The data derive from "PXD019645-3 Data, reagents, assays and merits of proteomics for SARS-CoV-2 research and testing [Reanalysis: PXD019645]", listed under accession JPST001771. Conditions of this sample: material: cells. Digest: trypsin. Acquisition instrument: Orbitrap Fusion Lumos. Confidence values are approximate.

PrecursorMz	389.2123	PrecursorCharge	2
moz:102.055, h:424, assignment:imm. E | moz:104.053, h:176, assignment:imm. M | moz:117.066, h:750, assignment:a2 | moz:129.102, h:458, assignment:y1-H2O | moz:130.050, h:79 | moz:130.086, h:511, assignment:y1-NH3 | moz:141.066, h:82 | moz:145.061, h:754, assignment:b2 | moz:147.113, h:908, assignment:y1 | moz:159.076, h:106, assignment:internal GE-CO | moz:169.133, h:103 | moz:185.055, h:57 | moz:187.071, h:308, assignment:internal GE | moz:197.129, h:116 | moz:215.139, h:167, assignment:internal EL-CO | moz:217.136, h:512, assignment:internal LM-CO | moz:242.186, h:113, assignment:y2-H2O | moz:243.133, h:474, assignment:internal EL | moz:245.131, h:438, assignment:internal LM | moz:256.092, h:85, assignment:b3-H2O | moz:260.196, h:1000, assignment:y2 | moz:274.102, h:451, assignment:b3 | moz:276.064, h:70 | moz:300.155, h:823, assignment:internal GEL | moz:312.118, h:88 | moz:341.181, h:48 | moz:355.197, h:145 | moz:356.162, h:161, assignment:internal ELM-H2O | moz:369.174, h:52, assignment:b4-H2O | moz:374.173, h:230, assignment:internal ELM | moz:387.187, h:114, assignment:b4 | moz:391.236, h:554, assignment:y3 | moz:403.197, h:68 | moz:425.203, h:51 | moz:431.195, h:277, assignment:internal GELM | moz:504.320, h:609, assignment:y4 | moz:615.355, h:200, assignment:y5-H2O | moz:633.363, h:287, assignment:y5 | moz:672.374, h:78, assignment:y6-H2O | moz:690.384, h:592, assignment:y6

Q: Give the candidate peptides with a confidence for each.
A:
1) SGELMIK, 99%

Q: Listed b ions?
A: b2, b3 and b4.

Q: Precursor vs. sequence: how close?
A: Calculation gives m/z 389.2124, hence an error of -0.2 ppm.

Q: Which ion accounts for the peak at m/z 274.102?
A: m/z 274.102 is b3: the first 3 residues (SGE), charge 1+.